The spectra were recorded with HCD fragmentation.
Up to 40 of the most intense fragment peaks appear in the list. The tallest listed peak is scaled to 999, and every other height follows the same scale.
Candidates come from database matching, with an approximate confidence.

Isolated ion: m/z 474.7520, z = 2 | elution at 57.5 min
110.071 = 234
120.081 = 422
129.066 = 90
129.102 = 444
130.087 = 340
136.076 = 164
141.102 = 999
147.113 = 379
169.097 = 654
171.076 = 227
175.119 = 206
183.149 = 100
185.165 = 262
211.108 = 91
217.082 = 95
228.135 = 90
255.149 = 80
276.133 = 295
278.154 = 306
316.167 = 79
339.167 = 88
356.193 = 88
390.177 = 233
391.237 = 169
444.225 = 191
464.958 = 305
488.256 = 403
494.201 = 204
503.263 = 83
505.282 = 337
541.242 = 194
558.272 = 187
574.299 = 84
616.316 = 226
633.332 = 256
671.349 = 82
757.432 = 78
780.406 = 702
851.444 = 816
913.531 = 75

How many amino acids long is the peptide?
It contains 8 residues.

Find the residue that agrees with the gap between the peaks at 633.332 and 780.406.
A residue mass of 147.068, that of phenylalanine (F), matches the observed gap of 147.074.

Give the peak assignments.
  147.113 y1
  278.154 y2
  391.237 y3
  505.282 y4
  633.332 y5
  780.406 y6
  851.444 y7
  169.097 b2
  316.167 b3
  444.225 b4
  558.272 b5
  671.349 b6
  129.102 y1-H2O
  130.087 y1-NH3
  488.256 y4-NH3
  616.316 y5-NH3
  541.242 b5-NH3
  141.102 a2
  228.135 int NL
  276.133 int FQ
  356.193 int QNL
  390.177 int FQN
  503.263 int FQNL
  120.081 imm(F)

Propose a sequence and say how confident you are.
PAFQNLMK 99%

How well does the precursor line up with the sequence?
That is an error of -0.4 ppm, since the calculated m/z is 474.7522.

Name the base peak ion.
m/z 141.102 is labelled a2, which refers to the first 2 residues (PA), charge 1+, minus CO.

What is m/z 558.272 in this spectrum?
m/z 558.272 is assigned as b5, that is, the first 5 residues (PAFQN), charge 1+.